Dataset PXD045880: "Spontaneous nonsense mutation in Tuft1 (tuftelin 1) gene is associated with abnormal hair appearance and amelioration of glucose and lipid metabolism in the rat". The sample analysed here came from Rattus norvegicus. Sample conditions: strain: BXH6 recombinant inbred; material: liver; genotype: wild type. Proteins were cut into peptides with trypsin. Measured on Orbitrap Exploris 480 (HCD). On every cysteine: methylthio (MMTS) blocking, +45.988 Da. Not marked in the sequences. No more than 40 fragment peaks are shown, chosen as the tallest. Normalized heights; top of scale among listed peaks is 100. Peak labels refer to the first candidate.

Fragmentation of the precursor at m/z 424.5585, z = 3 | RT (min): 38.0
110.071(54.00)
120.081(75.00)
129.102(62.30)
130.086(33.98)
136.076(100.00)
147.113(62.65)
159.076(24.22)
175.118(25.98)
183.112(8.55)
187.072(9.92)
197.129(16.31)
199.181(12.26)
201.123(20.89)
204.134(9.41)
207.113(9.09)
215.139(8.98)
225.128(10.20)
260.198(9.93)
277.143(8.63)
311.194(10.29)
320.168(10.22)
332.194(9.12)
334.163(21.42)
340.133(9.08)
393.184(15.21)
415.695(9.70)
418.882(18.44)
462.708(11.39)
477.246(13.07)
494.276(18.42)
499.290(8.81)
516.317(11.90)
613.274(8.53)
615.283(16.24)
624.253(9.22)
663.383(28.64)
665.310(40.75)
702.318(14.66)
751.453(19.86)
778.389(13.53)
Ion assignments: y1 (147.113), y1-H2O (129.102), immonium H (110.071), y7 (665.310), y1-NH3 (130.086), precursor-NH3(3+) (418.882), b4 (494.276), y8 (778.389), b4-NH3 (477.246), b9-NH3(2+) (462.708), y2 (260.198)
Match: KEVHLGACGALK (prob. 0.90)
Mods: only the fixed ones
Molecular formula: C54H94N16O15S2
Matched intensity: 38%
Cleavages seen: 4 of 11
Source protein: Catenin delta 1 (Ctnnd1, A0ABK0LIE1)
Residues whose order the peaks leave open: K1-H4, G6-A10